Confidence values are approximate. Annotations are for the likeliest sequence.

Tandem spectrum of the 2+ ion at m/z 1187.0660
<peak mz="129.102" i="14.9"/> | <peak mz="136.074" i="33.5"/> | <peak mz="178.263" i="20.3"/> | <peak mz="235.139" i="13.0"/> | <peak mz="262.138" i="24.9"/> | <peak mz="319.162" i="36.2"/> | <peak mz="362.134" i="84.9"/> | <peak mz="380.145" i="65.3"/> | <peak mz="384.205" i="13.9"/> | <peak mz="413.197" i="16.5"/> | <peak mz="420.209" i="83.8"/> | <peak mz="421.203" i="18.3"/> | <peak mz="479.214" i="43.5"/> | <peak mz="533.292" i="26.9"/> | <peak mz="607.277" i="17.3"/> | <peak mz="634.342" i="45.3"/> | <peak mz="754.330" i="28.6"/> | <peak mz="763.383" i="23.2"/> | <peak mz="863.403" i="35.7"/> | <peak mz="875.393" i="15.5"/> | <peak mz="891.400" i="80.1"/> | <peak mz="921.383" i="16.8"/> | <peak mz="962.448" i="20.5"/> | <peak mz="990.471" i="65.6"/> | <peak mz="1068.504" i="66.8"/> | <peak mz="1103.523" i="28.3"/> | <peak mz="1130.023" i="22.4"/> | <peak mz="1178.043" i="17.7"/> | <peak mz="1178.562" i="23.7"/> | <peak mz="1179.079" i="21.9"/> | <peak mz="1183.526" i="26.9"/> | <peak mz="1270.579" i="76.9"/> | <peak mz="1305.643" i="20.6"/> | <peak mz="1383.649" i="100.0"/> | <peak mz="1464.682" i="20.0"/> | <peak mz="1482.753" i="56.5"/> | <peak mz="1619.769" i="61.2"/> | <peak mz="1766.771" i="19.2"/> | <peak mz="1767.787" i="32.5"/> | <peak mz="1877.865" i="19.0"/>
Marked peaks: y2 262.138, y3 319.162, y4 420.209, y5 533.292, y6 634.342, y7 763.383, y10 1068.504, y12 1270.579, y13 1383.649, y14 1482.753, y15 1619.769, b3 380.145, b4 479.214, b5 607.277, b6 754.330, b7 891.400, b8 990.471, y1-H2O 129.102, y17-NH3 1877.865, b3-H2O 362.134, a7 863.403, parent-H2O 2+ 1178.043, parent-NH3 2+ 1178.562, int(FHV) 384.205, Y immonium 136.074
Peptide: DTYVQFHVLSDTGFETLTGDK (confidence 99%)
Chemical formula: C106H157N25O37
Monoisotopic mass: 2372.1172 Da
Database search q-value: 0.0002
Measured neutral mass: 2372.117 Da
Order not shown by the fragments: D1-Y3, S10-D11, T12-F14, D20-K21

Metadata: The sample was digested using trypsin. Fragmentation method: HCD.